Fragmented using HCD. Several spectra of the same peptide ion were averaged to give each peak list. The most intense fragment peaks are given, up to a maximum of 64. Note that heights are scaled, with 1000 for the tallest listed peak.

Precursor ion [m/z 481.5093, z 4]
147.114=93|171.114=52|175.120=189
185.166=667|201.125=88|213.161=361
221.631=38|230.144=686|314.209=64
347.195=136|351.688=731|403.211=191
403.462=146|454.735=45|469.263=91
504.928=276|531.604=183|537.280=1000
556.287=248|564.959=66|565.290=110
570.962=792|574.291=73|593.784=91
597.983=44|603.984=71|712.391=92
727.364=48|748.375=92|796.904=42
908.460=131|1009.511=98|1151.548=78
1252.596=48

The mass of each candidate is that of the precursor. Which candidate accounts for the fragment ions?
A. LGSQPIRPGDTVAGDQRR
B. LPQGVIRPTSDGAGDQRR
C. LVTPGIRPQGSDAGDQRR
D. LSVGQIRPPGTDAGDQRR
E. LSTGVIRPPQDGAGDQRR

Option C.

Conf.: 99%
Peaks accounted for:
- internal GI, 171.11
- y_1, 175.12
- a_2, 185.17
- internal VT, 201.13
- b_2, 213.16
- y_3-NH3^2+, 221.63
- y_3^2+, 230.14
- b_3, 314.21
- y_6^2+, 351.69
- y_15^4+, 403.21
- y_15^4+ isotope, 403.46
- y_14^3+, 504.93
- y_15^3+, 537.28
- y_16^3+, 570.96
- y_11^2+, 593.78
- y_17^3+, 603.98
- y_14-NH3^2+, 748.38
- b_16^2+, 796.90